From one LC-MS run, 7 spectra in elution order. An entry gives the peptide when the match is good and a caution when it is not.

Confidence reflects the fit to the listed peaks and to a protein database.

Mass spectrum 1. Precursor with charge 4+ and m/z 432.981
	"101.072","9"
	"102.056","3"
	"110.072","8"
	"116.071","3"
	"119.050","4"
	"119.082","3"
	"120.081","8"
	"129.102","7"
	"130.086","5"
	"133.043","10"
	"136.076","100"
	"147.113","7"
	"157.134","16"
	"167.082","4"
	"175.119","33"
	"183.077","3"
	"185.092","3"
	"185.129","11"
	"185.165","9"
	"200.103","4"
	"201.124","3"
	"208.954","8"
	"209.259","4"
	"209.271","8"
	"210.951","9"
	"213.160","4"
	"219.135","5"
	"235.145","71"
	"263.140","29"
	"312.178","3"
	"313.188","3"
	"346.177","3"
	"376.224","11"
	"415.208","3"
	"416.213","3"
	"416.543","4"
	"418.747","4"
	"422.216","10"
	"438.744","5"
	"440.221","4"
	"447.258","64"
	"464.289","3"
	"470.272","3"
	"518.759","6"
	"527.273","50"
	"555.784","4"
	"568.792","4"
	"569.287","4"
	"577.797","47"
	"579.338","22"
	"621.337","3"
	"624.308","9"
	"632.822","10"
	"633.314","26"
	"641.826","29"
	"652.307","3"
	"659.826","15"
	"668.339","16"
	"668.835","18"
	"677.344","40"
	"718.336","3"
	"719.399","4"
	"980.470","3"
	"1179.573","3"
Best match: YVLAQTC[Carbamidomethyl]GTRPGLHR - 0.99
Molecular formula: C74H121N25O21S
Neutral mass: 1727.895 Da
Peaks accounted for:
mz,ion
101.072,immonium Q
110.072,immonium H
133.043,immonium C(cam)
136.076,immonium Y
157.134,int. LA-CO
175.119,y1
185.129,int. LA
185.165,int. VL-CO
200.103,int. AQ
213.160,int. VL
235.145,a2
263.140,b2
312.178,y2
313.188,int. LAQ
376.224,b3
418.747,y7(2+)
438.744,y8-NH3(2+)
447.258,b4
518.759,y9-NH3(2+)
527.273,y9(2+)
568.792,y10-H2O(2+)
569.287,y10-NH3(2+)
577.797,y10(2+)
579.338,y5
632.822,y11-H2O(2+)
633.314,y11-NH3(2+)
641.826,y11(2+)
668.339,y12-H2O(2+)
668.835,y12-NH3(2+)
677.344,y12(2+)

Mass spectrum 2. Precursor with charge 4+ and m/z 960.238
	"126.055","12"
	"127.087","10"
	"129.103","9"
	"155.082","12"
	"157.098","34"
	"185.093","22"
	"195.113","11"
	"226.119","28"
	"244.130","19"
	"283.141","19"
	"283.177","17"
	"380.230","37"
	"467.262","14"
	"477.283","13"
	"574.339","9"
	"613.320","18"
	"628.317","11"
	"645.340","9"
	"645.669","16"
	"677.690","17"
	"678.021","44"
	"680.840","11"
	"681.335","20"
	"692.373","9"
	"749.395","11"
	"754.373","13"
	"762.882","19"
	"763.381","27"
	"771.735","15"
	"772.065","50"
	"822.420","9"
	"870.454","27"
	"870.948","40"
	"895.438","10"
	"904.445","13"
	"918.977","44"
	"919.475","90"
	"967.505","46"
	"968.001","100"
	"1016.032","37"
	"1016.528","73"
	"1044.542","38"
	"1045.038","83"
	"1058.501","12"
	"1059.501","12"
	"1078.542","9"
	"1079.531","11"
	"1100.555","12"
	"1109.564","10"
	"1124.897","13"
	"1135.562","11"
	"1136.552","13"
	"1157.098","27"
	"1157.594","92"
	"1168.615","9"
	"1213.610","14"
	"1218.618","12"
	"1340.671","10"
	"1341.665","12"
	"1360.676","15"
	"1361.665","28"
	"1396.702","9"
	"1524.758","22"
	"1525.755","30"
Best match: SPPGKPQGPPPQGGNQPQGPPPPPGKPQGPPQQ[Deamidated]GGNRPQ - 0.40; alternatively SPPGKPQGPPPQGGNQPQGPPPPPGKPQGPPQ[Deamidated]QGGNRPQ - 0.35; alternatively SPPGKPQGPPPQGGNQPQGPPPPPGKPQ[Deamidated]GPPQQGGNRPQ - 0.20
Neutral mass: 3836.923 Da
Peaks accounted for (best match):
mz,ion
127.087,int. PG-CO
155.082,int. PG
157.098,a2
185.093,b2
195.113,int. PP
226.119,y2-H2O
244.130,y2
283.141,int. PQG
283.177,int. PGK
380.230,int. PPGK
467.262,b5
477.283,int. PPGKP
574.339,int. PPPPGK
613.320,b13(2+)
628.317,y6
645.669,y19(3+)
678.021,y20(3+)
681.335,y13(2+)
692.373,b7
749.395,b8
754.373,b16-NH3(2+)
762.882,b16(2+)
763.381,b16(2+) iso1
772.065,y23(3+)
822.420,y16(2+)
870.948,y17(2+)
895.438,b19-NH3(2+)
919.475,y18(2+)
968.001,y19(2+)
1016.528,y20(2+)
1045.038,y21(2+)
1079.531,y10
1100.555,y22-NH3(2+)
1136.552,y11
1157.594,y23(2+)
1168.615,b12
1218.618,y37(3+)
1361.665,y13
1396.702,b15
1524.758,b16
1525.755,b16 iso1

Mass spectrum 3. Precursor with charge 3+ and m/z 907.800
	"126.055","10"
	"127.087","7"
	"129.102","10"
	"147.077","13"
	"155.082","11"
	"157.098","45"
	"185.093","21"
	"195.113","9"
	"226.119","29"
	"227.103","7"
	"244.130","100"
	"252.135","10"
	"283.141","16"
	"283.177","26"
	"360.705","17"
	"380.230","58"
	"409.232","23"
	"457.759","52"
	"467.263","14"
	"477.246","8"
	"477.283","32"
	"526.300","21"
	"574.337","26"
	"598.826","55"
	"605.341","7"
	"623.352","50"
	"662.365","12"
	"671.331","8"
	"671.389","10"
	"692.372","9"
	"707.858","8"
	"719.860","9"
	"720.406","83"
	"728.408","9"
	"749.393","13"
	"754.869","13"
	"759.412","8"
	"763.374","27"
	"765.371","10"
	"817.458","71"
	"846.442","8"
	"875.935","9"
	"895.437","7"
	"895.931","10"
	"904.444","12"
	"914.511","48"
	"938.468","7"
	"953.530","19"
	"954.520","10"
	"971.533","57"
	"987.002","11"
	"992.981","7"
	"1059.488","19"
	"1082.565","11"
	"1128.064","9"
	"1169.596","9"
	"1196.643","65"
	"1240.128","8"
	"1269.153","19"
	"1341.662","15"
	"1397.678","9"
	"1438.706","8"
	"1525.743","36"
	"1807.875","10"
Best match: SPPGKPQGPPPQ[Deamidated]GGNQPQGPPPPPGKPQ - 0.85; alternatively SPPGKPQGPPPQGGN[Deamidated]QPQGPPPPPGKPQ - 0.10
Molecular formula: C121H185N35O37
Neutral mass: 2720.378 Da
Peaks accounted for (best match):
mz,ion
127.087,int. PG-CO
147.077,y1
155.082,int. PG
157.098,a2
185.093,b2
195.113,int. PP
226.119,y2-H2O
227.103,y2-NH3
244.130,y2
252.135,int. PPG
283.141,int. PQG
283.177,int. PGK
360.705,y7(2+)
380.230,int. PPGK
409.232,y8(2+)
457.759,y9(2+)
467.263,b5
477.246,int. PQGPP
477.283,int. PPGKP
526.300,y5
574.337,int. PPPPGK
598.826,y12(2+)
605.341,int. PPGKPQ
623.352,y6
692.372,b7
720.406,y7
749.393,b8
763.374,b16(2+)
817.458,y8
846.442,b9
875.935,b18(2+)
895.437,b19-H2O(2+)
895.931,b19-NH3(2+)
904.444,b19(2+)
914.511,y9
938.468,y19(2+)
971.533,y10
987.002,y20(2+)
992.981,b21-NH3(2+)
1082.565,y11-NH3
1128.064,y23(2+)
1169.596,b12
1196.643,y12
1269.153,y26(2+)
1397.678,b15
1525.743,b16
1807.875,b19

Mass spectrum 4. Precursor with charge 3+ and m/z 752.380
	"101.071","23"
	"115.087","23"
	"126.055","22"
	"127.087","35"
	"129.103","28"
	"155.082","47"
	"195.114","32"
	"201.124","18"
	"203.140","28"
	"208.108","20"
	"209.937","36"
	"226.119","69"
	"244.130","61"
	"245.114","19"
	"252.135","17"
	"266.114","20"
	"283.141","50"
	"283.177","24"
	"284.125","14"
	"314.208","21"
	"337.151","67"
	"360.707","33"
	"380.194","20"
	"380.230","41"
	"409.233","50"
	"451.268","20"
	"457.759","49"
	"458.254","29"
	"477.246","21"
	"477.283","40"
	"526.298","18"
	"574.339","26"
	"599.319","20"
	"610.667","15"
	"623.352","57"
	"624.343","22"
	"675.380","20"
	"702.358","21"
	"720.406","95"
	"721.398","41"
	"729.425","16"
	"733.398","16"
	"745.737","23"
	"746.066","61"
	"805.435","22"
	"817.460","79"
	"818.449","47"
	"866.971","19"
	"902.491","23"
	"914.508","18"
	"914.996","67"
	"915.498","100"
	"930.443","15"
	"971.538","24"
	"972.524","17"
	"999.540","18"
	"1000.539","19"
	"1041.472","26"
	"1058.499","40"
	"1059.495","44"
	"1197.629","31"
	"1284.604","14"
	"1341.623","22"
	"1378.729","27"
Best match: PQGPPPQGGNQPQ[Deamidated]GPPPPPGKPQ - 0.99
Molecular formula: C100H151N29O31
Neutral mass: 2254.118 Da
Peaks accounted for:
mz,ion
101.071,immonium Q
127.087,int. GP-CO
155.082,int. GP
195.114,int. PP
208.108,b2-H2O
226.119,b2
244.130,y2
252.135,int. GPP
266.114,b3-NH3
283.141,b3
283.177,int. PGK
284.125,int. PQ[Deamidated]G
360.707,y7(2+)
380.194,b4
380.230,int. PPGK
409.233,y8(2+)
457.759,y9(2+)
477.246,b5
477.283,int. PPPGK
526.298,y5
574.339,int. PPPPGK
599.319,y12(2+)
623.352,y6
702.358,b7
720.406,y7
817.460,y8
914.508,y9
930.443,b10
971.538,y10
1041.472,b11-NH3
1058.499,b11
1059.495,b11 iso1
1197.629,y12
1284.604,b13
1341.623,b14

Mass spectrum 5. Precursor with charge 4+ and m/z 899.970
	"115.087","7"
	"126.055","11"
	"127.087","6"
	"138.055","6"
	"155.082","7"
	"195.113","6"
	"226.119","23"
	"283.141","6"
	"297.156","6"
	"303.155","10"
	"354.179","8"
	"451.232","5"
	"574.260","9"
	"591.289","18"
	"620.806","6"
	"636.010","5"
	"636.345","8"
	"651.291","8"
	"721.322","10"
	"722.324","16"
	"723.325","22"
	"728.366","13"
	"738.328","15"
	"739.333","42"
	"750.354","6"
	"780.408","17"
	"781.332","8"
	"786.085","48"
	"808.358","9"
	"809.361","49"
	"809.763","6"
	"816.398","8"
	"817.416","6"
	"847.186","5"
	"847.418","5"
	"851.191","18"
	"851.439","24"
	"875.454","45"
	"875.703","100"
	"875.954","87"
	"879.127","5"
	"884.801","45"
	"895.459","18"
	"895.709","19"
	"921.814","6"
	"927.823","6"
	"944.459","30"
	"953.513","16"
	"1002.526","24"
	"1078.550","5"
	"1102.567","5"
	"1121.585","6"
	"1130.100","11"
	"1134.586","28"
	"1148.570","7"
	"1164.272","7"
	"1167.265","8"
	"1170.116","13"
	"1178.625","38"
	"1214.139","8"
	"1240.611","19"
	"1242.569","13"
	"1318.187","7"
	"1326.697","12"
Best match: PPPAGGNPQQPQAPPAGQPQGPPRPPQGGRPSRPPQ at M+1 - 0.90
Molecular formula: C156H243N53O46
Neutral mass: 3595.851 Da (M+1 peak)
Peaks accounted for:
mz,ion
195.113,b2
226.119,y2-H2O
283.141,int. GQP
297.156,int. PQA
354.179,int. PQQ
451.232,int. PQQP
574.260,b7-NH3
591.289,b7
636.010,y18(3+)
636.345,y18(3+) iso1
786.085,y23(3+)
809.763,y24(3+)
816.398,b9
851.191,y34(4+)
851.439,y34(4+) iso1
875.454,y35(4+)
875.703,y35(4+) iso1
875.954,y35(4+) iso2
884.801,y26(3+)
895.459,p-NH3(4+)
895.709,p-NH3(4+) iso1
944.459,b10
953.513,y18(2+)
1002.526,y29(3+)
1078.550,y32(3+)
1121.585,y22-NH3(2+)
1130.100,y22(2+)
1134.586,y34(3+)
1170.116,y23-NH3(2+)
1178.625,y23(2+)
1214.139,y24(2+)
1240.611,b13
1318.187,y26-NH3(2+)
1326.697,y26(2+)

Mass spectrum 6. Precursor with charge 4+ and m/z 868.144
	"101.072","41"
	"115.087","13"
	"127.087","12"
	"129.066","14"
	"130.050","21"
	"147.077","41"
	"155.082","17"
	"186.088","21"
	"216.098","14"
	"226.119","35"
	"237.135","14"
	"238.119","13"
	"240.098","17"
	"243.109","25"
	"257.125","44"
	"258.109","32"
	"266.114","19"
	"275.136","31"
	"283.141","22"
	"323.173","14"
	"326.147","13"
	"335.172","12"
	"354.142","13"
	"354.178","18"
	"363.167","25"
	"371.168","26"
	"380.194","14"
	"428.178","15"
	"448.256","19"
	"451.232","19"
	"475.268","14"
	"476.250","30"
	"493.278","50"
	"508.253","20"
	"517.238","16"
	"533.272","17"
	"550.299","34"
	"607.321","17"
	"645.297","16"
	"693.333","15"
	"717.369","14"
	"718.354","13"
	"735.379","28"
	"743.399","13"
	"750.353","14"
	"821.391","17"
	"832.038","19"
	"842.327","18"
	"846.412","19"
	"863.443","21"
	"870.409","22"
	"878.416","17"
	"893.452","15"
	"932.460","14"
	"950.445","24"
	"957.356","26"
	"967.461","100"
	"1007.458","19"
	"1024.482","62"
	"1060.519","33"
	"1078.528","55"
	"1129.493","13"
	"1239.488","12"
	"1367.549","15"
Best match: QGPPLGGQQSQPSAGDGNQDDGPQQGPPQQGGQQQ at M+1 - 0.85
Molecular formula: C139H214N48O57
Neutral mass: 3468.547 Da (M+1 peak)
Peaks accounted for:
mz,ion
101.072,a1
127.087,int. GP-CO
129.066,y1-H2O
130.050,y1-NH3
147.077,y1
155.082,int. GP
186.088,b2
216.098,int. QS
226.119,int. QP
243.109,int. NQ
257.125,y2-H2O
258.109,y2-NH3
266.114,b3-NH3
275.136,y2
283.141,b3
323.173,int. PPQ
354.178,int. PQQ
363.167,b4-NH3
371.168,int. GGQQ
380.194,b4
428.178,int. PSAGD
451.232,int. PPQQ
475.268,b5-H2O
476.250,b5-NH3
493.278,b5
508.253,int. PQQGP
517.238,y5
533.272,b6-NH3
550.299,b6
607.321,b7
645.297,y6
717.369,b8-H2O
718.354,b8-NH3
735.379,b8
846.412,b9-NH3
863.443,b9
870.409,y8
932.460,b10-H2O
967.461,y9
1007.458,y10-NH3
1024.482,y10
1060.519,b11-H2O
1078.528,b11

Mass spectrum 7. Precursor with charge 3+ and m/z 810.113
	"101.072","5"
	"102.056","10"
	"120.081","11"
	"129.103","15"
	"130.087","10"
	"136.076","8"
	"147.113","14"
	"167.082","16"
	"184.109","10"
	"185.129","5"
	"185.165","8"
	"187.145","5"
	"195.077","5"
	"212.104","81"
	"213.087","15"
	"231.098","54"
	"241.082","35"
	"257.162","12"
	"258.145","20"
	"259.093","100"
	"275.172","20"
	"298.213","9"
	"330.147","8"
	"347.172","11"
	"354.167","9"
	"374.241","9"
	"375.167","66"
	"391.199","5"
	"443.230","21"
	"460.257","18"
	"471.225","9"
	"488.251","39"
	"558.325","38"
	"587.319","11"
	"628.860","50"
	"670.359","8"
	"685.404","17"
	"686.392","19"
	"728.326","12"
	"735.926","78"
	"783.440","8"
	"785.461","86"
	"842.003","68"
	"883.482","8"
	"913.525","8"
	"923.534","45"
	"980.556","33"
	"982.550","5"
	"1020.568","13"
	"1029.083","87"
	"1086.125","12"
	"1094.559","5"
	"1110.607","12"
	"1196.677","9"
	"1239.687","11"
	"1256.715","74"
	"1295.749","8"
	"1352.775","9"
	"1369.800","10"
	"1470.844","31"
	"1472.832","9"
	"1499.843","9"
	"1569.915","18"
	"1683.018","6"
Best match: EELPNYLVTLPARLNFPSVQK - 0.99
Molecular formula: C112H178N28O32
Neutral mass: 2427.317 Da
Peaks accounted for:
mz,ion
101.072,immonium Q
102.056,a1
120.081,immonium F
129.103,y1-H2O
130.087,y1-NH3
136.076,immonium Y
147.113,y1
184.109,int. PN-CO
212.104,int. PN
231.098,a2
241.082,b2-H2O
257.162,y2-H2O
258.145,y2-NH3
259.093,b2
275.172,y2
354.167,b3-H2O
374.241,y3
375.167,int. PNY
391.199,int. NYL
488.251,int. LPNY
558.325,y5
587.319,int. PNYLV
628.860,y11(2+)
685.404,y12(2+)
686.392,y18(3+)
728.326,b6-H2O
735.926,y13(2+)
785.461,y14(2+)
842.003,y15(2+)
923.534,y16(2+)
980.556,y17(2+)
1020.568,y18-NH3(2+)
1029.083,y18(2+)
1239.687,y11-NH3
1256.715,y11
1352.775,y12-NH3
1369.800,y12
1470.844,y13
1569.915,y14

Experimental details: The material is from Homo sapiens. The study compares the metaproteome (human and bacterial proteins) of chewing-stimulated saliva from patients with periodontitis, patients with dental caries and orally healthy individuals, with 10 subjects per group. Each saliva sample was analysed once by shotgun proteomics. Sample details: material: stimulated saliva; extract: LysC and trypsin digest; method: nano-LC C18 reversed phase, Q Exactive HF, top12 DDA HCD. Which fragmentation method? HCD.